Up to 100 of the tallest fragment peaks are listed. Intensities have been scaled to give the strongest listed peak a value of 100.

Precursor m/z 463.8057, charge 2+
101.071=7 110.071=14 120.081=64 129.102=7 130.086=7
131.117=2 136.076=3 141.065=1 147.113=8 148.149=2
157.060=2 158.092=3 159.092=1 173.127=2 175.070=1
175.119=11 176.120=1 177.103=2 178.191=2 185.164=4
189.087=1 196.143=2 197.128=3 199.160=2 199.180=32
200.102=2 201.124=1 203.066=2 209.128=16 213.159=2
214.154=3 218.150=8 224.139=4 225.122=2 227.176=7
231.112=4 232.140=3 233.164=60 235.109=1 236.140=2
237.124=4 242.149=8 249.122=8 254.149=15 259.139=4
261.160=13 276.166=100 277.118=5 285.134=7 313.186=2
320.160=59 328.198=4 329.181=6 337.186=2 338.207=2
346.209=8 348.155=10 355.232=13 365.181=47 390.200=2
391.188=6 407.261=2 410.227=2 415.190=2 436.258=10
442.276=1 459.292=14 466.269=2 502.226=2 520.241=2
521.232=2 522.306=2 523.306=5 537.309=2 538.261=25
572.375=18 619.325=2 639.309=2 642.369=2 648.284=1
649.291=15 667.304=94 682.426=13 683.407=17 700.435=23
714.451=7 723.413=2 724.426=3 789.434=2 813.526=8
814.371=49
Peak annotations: 101.071 Q immonium, 129.102 y1-H2O, 130.086 y1-NH3, 147.113 y1, 199.180 a2, 201.124 y2-NH3, 218.150 y2, 227.176 b2, 328.198 y3-H2O, 329.181 y3-NH3, 338.207 b3-NH3, 346.209 y3, 355.232 b3, 407.261 y7++, 459.292 y4, 572.375 y5, 683.407 y6-NH3, 700.435 y6, 813.526 y7
Rank 1: LLQLLQAK
P(correct): 0.99
Modified residues: none
Elemental formula: C43H79N11O11
Monoisotopic mass: 925.5961 Da
Cleavages seen: 7 of 7
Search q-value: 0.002
Order not shown by the fragments: none

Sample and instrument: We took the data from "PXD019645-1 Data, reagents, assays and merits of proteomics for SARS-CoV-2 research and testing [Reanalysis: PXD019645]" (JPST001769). Digestion protease: trypsin. Data were collected on Orbitrap Fusion Lumos.